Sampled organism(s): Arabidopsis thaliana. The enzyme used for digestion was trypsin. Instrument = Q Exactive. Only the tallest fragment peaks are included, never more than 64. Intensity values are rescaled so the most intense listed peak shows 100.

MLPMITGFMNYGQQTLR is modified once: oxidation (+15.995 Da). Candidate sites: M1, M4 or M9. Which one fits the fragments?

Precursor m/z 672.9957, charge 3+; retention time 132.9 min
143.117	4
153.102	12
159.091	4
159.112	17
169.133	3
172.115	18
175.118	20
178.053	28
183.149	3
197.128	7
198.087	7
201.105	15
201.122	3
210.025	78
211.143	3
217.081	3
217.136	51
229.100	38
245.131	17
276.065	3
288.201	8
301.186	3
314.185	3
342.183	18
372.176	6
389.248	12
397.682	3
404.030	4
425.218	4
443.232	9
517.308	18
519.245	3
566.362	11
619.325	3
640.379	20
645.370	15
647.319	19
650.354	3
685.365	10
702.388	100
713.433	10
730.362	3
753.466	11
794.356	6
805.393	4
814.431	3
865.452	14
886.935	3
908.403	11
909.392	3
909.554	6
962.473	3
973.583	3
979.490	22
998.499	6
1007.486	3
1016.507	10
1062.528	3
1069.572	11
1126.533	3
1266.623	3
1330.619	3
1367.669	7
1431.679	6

Localized to M9: MLPMITGFM[+15.9949]NYGQQTLR. The ions y9 at 1126.533, y11 at 1330.619 and y12 at 1431.679 fit M9 and not M4. On the basis of b2 at 245.131, b3 at 342.183 and y12 at 1431.679, the site that fits is M9, not M1.

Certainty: firm
Peak labels:
m/z 175.12: y1
m/z 183.15: internal LP-CO
m/z 201.11: internal PM-CO
m/z 211.14: internal LP
m/z 217.14: a2
m/z 229.10: internal PM
m/z 245.13: b2
m/z 288.20: y2
m/z 314.19: a3
m/z 342.18: b3
m/z 389.25: y3
m/z 443.23: internal PMIT
m/z 517.31: y4
m/z 645.37: y5
m/z 647.32: internal PMITGF
m/z 685.37: y6-NH3
m/z 702.39: y6
m/z 865.45: y7
m/z 886.94: y15(2+)
m/z 962.47: y8-NH3
m/z 979.49: y8
m/z 1062.53: y9-CH4SO
m/z 1126.53: y9
m/z 1266.62: y11-CH4SO
m/z 1330.62: y11
m/z 1367.67: y12-CH4SO
m/z 1431.68: y12